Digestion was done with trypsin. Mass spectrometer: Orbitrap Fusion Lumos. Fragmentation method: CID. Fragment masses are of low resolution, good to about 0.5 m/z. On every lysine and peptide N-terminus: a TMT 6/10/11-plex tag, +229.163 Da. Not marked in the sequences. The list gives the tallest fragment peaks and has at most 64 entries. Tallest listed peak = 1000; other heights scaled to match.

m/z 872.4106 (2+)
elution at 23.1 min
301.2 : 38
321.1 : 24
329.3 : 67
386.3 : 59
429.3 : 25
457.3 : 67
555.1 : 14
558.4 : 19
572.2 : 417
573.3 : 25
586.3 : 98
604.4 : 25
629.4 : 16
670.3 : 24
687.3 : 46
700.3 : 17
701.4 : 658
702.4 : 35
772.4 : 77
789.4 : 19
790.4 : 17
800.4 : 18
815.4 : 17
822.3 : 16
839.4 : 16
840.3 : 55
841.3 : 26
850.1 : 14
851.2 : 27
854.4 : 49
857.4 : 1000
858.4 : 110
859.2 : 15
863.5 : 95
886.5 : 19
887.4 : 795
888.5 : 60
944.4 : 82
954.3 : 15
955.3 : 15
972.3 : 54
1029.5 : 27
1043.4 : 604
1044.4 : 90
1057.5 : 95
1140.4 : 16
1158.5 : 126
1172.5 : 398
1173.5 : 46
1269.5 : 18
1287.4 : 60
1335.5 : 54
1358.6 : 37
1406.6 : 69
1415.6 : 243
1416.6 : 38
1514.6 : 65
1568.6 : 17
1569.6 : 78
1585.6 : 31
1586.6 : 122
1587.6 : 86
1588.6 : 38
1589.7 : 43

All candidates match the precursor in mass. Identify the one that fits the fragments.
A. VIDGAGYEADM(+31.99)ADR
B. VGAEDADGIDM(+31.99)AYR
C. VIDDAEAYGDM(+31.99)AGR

B

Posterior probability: 90%
Ions assigned:
572.2: y4
687.3: y5
800.4: y6
857.4: y7
972.3: y8
1043.4: y9
1158.5: y10
1287.4: y11
1358.6: y12
1415.6: y13
329.3: b1
386.3: b2
457.3: b3
586.3: b4
701.4: b5
772.4: b6
887.4: b7
944.4: b8
1057.5: b9
1172.5: b10
1335.5: b11
1406.6: b12
1569.6: b13
321.1: y2-NH3
670.3: y5-NH3
839.4: y7-H2O
840.3: y7-NH3
954.3: y8-H2O
1140.4: y10-H2O
1269.5: y11-H2O
301.2: a1
429.3: a3
1029.5: a9
863.5: parent-H2O++
573.3: y4 iso1
702.4: b5 iso1
841.3: y7-NH3 iso1
858.4: y7 iso1
888.5: b7 iso1
1044.4: y9 iso1
1173.5: b10 iso1
1416.6: y13 iso1